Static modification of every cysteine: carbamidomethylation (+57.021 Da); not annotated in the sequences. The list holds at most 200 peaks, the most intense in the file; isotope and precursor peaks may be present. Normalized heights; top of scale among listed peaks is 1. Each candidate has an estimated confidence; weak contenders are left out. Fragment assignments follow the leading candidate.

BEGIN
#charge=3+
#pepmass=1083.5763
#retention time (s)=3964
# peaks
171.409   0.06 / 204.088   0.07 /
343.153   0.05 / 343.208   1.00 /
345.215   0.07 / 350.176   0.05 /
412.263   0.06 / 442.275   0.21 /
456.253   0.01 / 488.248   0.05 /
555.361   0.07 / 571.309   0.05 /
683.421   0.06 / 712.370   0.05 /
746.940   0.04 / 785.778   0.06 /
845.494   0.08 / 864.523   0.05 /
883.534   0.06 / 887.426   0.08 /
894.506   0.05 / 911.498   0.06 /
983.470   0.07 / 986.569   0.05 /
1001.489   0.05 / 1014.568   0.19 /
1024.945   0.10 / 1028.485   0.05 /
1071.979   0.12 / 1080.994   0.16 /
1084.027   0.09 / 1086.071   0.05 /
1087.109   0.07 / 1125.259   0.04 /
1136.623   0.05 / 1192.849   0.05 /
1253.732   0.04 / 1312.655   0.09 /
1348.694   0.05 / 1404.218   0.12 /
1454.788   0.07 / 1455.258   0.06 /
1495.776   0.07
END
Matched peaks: 343.208 y3 +PAR; 442.275 y4 +V; 555.361 y5 +I; 683.421 y6 +Q; 883.534 y8 +LS; 1253.732 y11 +LQE; 412.263 b4; 712.370 b6 +NW; 1312.655 b12; 983.470 b9-17
Possible sequences:
1) AVQLNWNSSQALNNWGLVLQELSQIVPAR: fairly high
Mods: none
Bond coverage: 9 of 28
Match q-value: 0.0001
Stretches of unproven order: A1-L4, N5-W6, N7-L12, N13-V18, L19-E21, L22-S23, P27-R29

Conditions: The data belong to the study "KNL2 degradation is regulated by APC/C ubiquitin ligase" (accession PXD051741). Sampled organism(s): Arabidopsis thaliana. The study asks how the kinetochore protein KNL2 is degraded in Arabidopsis and tests the role of the APC/C ubiquitin ligase. Tagged KNL2 was affinity-purified from Arabidopsis suspension cells, and the co-purified proteins were identified by gel-based LC-MS/MS to find interaction partners, including ubiquitin-pathway proteins. enzyme=trypsin. The instrument was maXis.